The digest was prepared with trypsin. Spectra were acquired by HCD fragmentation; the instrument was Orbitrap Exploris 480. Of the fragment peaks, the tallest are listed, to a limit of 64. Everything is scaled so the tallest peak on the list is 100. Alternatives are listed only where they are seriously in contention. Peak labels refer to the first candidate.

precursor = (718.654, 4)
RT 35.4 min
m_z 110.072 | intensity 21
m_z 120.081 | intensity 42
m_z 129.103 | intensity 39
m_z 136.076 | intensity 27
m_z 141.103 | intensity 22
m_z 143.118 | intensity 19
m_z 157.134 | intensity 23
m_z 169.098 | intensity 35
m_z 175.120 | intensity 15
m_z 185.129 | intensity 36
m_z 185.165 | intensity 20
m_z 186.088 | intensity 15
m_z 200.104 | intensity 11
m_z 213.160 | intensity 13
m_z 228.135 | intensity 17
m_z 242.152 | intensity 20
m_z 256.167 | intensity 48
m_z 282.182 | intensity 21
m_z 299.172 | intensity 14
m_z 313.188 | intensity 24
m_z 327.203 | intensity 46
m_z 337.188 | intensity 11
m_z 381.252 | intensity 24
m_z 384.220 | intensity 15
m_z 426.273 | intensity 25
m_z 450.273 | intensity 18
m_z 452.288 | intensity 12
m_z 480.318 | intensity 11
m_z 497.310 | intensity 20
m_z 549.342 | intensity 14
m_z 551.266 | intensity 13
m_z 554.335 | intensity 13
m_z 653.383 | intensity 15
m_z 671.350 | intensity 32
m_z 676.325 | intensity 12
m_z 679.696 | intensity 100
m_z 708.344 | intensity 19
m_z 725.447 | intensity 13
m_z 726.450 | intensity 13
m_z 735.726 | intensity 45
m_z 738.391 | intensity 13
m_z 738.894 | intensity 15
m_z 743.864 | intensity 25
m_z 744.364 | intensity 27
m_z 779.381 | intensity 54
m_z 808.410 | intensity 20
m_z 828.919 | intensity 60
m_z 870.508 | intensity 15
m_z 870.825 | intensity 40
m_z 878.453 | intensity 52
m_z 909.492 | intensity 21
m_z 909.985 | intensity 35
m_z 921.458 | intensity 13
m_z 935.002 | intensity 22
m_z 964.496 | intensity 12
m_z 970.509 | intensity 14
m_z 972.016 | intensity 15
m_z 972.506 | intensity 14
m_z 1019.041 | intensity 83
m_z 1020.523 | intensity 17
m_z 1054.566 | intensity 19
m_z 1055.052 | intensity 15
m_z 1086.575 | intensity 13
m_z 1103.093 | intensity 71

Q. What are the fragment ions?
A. 110.072: imm(H), 141.103: internal PA-CO, 157.134: a2, 169.098: internal PA, 175.120: y1, 185.129: b2, 185.165: internal LV-CO, 200.104: internal AQ, 213.160: internal LV, 228.135: internal VAG, 242.152: internal AAV, 256.167: b3, 282.182: internal LPA, 299.172: internal AVAG, 313.188: internal AAVA, 327.203: b4, 337.188: internal PAPA, 381.252: internal PALV, 426.273: b5, 450.273: internal PAPAL, 480.318: internal PALVV, 497.310: b6, 549.342: internal PAPALV, 554.335: b7, 671.350: y6, 679.696: y20³⁺, 708.344: y13²⁺, 735.726: y22³⁺, 743.864: y14²⁺, 744.364: y14²⁺ M+1, 779.381: y15²⁺, 808.410: y7, 828.919: y16²⁺, 878.453: y17²⁺, 935.002: y18²⁺, 964.496: y9, 970.509: y19²⁺, 1019.041: y20²⁺, 1054.566: y21²⁺, 1103.093: y22²⁺

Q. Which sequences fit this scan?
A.
1. ALAAVAGLPAPALVVAAAQDHGVHPVEGNR (0.90)